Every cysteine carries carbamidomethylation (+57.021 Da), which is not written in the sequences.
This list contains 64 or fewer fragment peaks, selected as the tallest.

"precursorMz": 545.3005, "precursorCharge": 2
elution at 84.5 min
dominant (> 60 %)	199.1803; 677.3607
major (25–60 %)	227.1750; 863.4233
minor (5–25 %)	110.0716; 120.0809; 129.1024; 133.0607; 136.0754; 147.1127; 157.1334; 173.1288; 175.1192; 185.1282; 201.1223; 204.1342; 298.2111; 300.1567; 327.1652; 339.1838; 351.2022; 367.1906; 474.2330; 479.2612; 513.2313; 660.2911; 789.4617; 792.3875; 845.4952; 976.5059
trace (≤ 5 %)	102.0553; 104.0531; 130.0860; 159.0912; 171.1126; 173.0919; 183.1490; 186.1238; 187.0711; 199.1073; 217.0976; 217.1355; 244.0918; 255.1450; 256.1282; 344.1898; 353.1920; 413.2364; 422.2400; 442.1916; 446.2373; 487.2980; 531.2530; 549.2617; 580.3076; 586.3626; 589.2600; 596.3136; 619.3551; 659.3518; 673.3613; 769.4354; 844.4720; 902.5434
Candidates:
#1 LLADPTGAFGK [confident]
Elemental formula: C50H80N12O15
Cleavages seen: 10 of 10
Source protein: Peroxiredoxin-5, mitochondrial (PRDX5, P30044)
Fragment matches: 199.1803 -> a2; 677.3607 -> y7; 227.1750 -> b2; 863.4233 -> y9; 351.2022 -> y3; 120.0809 -> imm F; 792.3875 -> y8; 479.2612 -> y5; 339.1838 -> y7++; 129.1024 -> y1-H2O; 327.1652 -> internal-PTGA; 976.5059 -> y10; 474.2330 -> internal-PTGAF; 147.1127 -> y1; 204.1342 -> y2; 157.1334 -> internal-LA-CO; 185.1282 -> internal-LA; 300.1567 -> internal-LAD; 298.2111 -> b3; 580.3076 -> y6; 422.2400 -> y4; 659.3518 -> y7-H2O; 187.0711 -> internal-AD; 256.1282 -> internal-PTG; 199.1073 -> internal-PT; 130.0860 -> y1-NH3; 186.1238 -> y2-H2O; 413.2364 -> b4; 171.1126 -> internal-PT-CO; 531.2530 -> internal-PTGAFG

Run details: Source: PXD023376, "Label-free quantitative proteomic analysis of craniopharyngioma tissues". The sample was taken from Homo sapiens. Conditions of this sample: material: tumor tissue; clinical group: papillary craniopharyngioma. The enzyme used for digestion was trypsin. For these measurements the instrument was Q Exactive Plus and fragmentation was done by HCD.